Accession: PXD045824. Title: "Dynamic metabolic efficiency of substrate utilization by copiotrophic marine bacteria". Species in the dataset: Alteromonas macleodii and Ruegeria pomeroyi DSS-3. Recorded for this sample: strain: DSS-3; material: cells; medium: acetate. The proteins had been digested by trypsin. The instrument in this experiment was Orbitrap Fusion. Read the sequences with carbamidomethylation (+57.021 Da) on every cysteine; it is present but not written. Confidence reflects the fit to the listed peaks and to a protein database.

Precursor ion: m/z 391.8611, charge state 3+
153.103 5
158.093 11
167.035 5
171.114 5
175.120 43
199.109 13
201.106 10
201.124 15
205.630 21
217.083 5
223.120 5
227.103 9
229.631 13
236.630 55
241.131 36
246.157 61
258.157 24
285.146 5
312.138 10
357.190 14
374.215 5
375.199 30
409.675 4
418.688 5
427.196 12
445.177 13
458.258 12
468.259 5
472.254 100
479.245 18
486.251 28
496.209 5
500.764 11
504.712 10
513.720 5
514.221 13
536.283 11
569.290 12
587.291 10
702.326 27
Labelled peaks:
* 175.120 = y1 +R
* 246.157 = y2 +A
* 375.199 = y3 +E
* 472.254 = y4 +P
* 236.630 = y4++
* 258.157 = b2 +TR
* 486.251 = b4 +PM
* 702.326 = b6 +TD
* 158.093 = y1-NH3
* 357.190 = y3-H2O
* 241.131 = b2-NH3
* 569.290 = b5-H2O
* 285.146 = b5-H2O++
* 458.258 = a4
* 587.291 = p++
* 199.109 = int(PE-CO)
* 217.083 = int(TD)
* 227.103 = int(PE)
* 445.177 = int(PMTD)
Sequence: TRPMTDPEAR [high]
Chemical formula: C47H80N16O17S
Precursor error: +0.6 ppm
Intensity explained: 73%
Backbone bonds with an ion: 6 of 9
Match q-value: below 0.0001
Source protein: DnaJ domain protein (SPO2850, Q5LPJ8)
Protein positions: 101-110
Species: Ruegeria pomeroyi
Measured neutral mass: 1172.561 Da
Residues whose order the peaks leave open: T1-R2, P3-M4, T5-D6